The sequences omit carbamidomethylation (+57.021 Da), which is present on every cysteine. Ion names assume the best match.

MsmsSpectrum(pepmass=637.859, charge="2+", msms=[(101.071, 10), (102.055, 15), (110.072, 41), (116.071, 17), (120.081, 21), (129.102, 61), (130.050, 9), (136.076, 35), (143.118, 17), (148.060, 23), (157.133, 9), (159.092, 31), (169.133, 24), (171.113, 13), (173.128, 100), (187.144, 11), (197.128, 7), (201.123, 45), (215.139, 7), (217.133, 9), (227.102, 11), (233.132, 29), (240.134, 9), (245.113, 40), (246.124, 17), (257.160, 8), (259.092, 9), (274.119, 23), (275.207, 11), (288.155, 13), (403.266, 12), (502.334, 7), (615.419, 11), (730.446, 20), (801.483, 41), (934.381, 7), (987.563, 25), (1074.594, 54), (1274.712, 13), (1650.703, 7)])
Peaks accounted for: 173.128 a2, 129.102 y1-H2O, 1074.594 y9, 201.123 b2, 801.483 y7, 159.092 Imm-W, 987.563 y8, 274.119 SW internal, 730.446 y6, 246.124 SW-CO internal, 288.155 b3, 1274.712 precursor, 403.266 y3, 615.419 y5, 275.207 y2, 101.071 Imm-Q, 257.160 QK internal, 502.334 y4
Sequences that fit:
#1 SLSWADLVQKK (confidence 0.99)
Intensity explained: 58% | Organism: Homo sapiens | Neutral mass: 1273.703 Da | Cleavage: one end was not made by the enzyme

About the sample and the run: Species sampled: Homo sapiens. The sample: strain: HEK 293T cells (expression host); material: purified recombinant Sgk3 protein; extract: GluC digest. Peptides were produced with Glu-C as the protease. Spectra were acquired on Q Exactive. Charge deconvolution was applied to those fragments whose charge was readable.